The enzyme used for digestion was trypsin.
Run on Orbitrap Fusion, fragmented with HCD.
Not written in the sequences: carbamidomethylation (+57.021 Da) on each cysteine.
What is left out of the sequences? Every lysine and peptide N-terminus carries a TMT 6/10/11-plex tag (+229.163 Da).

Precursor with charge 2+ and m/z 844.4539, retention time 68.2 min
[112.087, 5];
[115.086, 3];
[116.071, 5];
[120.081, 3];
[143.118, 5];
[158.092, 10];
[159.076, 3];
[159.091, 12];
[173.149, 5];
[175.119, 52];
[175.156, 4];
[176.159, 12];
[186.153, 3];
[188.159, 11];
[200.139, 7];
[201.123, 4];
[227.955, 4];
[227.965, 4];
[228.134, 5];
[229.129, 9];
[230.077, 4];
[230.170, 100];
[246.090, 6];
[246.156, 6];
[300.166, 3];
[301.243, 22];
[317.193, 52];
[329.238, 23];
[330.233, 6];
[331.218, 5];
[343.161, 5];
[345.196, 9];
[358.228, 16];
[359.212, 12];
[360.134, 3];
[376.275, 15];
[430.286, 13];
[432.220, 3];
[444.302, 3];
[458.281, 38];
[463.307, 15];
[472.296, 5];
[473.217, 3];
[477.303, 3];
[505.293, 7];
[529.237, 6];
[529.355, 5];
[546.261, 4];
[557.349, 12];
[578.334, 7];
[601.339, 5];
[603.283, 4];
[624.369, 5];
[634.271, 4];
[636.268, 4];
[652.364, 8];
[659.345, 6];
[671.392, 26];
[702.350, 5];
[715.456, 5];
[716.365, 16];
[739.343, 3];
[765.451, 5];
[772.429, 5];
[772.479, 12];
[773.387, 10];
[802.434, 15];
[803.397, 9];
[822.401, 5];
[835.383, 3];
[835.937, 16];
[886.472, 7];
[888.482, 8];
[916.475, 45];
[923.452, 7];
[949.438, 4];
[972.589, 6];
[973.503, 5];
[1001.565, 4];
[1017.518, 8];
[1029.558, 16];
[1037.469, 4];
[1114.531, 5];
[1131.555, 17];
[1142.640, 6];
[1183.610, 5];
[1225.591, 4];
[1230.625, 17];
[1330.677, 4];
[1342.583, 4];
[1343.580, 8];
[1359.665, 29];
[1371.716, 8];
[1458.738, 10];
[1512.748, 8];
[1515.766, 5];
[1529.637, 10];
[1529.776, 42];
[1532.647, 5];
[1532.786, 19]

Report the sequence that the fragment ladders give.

The precursor's neutral mass is 1686.893 Da, given m/z 844.4539 and charge 2+.

y series, C-terminal end first, starting from the mass of water plus a proton (19.018):
y1 175.119: +156.101 = R
y2 246.156: +71.037 = A
y3 317.193: +71.037 = A
y4 432.220: +115.027 = D
y5 546.261: +114.041 = N
y6 659.345: +113.084 = L/I
y7 772.429: +113.084 = L/I
y8 886.472: +114.043 = N
y9 1017.518: +131.046 = M
y10 1131.555: +114.037 = N
y11 1230.625: +99.070 = V
y12 1359.665: +129.040 = E
From the final y ion to the whole peptide (MH+): 328.24 = V with the terminal +229.16

Series: b; read from: N-terminus; start: a proton (1.007):
b1 329.238: +328.231 = V with the terminal +229.16
b2 458.281: +129.043 = E
b3 557.349: +99.068 = V
b4 671.392: +114.043 = N
b5 802.434: +131.042 = M
b6 916.475: +114.041 = N
b7 1029.558: +113.083 = L/I
b8 1142.640: +113.082 = L/I
b10 1371.716: +229.076 = a gap that may be D + N (this step gives no order)
Going from the last b ion to the whole peptide (MH+ minus water): 298.17 = an unassigned stretch

Matched to VEVNMNIINDAAR, 1686.893 Da calc. Caveat: nothing in these steps tells L from I.

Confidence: firm
Assignments: 112.09 [Imm-R-NH3], 158.09 [y1-NH3], 175.12 [y1], 200.14 [int NI-CO], 228.13 [int NI], 229.13 [y2-NH3], 230.08 [int ND], 230.17 [tag ion], 246.09 [int NM], 246.16 [y2], 300.17 [y3-NH3], 301.24 [a1], 317.19 [y3], 329.24 [b1], 343.16 [int EVN], 360.13 [int NMN], 430.29 [a2], 432.22 [y4], 458.28 [b2], 473.22 [int NMNI], 529.24 [y5-NH3], 529.36 [a3], 546.26 [y5], 557.35 [b3], 659.35 [y6], 671.39 [b4], 772.43 [y7], 802.43 [b5], 835.94 [precursor-NH3^2+], 886.47 [y8], 888.48 [a6], 916.48 [b6], 1001.57 [a7], 1017.52 [y9], 1029.56 [b7], 1114.53 [y10-NH3], 1131.56 [y10], 1142.64 [b8], 1230.63 [y11], 1359.67 [y12], 1371.72 [b10]